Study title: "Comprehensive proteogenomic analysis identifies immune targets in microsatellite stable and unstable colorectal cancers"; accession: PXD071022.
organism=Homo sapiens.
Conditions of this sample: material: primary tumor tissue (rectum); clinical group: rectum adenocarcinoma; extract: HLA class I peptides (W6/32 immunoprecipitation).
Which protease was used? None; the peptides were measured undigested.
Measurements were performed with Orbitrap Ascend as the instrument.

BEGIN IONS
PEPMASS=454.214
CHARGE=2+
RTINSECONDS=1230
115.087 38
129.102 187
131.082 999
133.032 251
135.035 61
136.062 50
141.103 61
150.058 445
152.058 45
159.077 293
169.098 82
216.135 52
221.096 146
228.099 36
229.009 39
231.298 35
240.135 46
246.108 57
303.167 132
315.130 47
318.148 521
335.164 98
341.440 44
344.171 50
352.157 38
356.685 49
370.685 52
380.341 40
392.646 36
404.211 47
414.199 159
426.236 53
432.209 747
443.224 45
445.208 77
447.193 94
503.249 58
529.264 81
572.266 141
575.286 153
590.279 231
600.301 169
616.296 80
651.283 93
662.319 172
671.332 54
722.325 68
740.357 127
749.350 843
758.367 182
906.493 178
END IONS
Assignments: y1 +M (150.058), y2 +A (221.096), y3 +P (318.148), y4 +E (447.193), y5 +K (575.286), y6 +S (662.319), y7 +S (749.350), b2 +SA (159.077), b3 +S (246.108), b6 +SKE (590.279), b7^2 +P (344.171), b8 +A (758.367), b3-H2O (228.099), b4-H2O (315.130), b5-H2O (443.224), b6-H2O (572.266), b7-H2O^2 (335.164), b8-H2O (740.357), b8-H2O^2 (370.685), a2 (131.082), parent-H2O^2 (445.208), int(PA-CO) (141.103), int(PA) (169.098), int(SK) (216.135), int(SSK) (303.167), int(KEPA) (426.236), int(SSKE) (432.209)
Top hit: SASSKEPAM [near certain, 99%]
Mods: none | Chemical formula: C36H62N10O15S | Calculated monoisotopic mass: 906.4117 Da | Cleavages seen: 7 of 8 | Protein match: WD repeat and HMG-box DNA-binding protein 1 (WDHD1, O75717) | Location: 917-925 | Protein's organism: Homo sapiens | Order taken from the database: S1-A2